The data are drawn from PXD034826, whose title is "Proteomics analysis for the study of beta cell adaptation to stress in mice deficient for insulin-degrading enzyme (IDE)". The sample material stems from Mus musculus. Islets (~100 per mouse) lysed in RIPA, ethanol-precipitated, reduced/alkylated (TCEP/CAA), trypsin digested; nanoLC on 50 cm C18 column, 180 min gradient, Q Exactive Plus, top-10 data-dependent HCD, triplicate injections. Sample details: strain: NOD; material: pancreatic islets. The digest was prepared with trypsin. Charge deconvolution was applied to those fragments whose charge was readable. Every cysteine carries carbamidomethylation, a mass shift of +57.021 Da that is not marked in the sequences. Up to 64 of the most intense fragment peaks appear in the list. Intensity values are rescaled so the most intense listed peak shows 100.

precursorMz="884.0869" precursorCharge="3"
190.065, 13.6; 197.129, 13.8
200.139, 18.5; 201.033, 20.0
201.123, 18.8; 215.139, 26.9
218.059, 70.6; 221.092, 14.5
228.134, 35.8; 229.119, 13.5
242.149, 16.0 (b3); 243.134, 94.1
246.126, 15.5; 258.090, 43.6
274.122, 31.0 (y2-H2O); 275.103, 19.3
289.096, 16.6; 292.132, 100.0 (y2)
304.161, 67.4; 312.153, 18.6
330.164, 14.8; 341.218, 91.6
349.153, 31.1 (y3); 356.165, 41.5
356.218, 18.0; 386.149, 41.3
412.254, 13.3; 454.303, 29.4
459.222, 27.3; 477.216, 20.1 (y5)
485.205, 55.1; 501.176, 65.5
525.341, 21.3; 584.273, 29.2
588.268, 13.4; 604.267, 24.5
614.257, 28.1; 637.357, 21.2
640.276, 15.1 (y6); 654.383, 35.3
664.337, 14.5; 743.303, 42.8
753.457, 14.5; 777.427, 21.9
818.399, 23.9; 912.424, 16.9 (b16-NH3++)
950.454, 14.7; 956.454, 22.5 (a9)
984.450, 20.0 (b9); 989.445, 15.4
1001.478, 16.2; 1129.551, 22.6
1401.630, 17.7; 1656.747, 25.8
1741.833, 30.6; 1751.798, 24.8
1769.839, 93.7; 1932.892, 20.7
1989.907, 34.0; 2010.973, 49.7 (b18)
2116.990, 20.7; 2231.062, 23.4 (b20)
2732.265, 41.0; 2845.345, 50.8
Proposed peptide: AGLPCQDLEFVQFHPTGIYGAGCL
Est. probability: 0.90
Other candidates: -
Monoisotopic mass: 2649.2356 Da
Precursor mass error: +1.2 ppm
Intensity explained: 17%
Backbone bonds with an ion: 7 of 23
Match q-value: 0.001
Protein: Succinate dehydrogenase [ubiquinone] flavoprotein subunit, mitochondrial (Sdha, Q8K2B3)
Position in protein: 283-306
Protein's organism: Mus musculus
Cleavage: one end was not made by the enzyme
Stretches of unproven order: A1-L3, P4-E9, F10-I18, C23-L24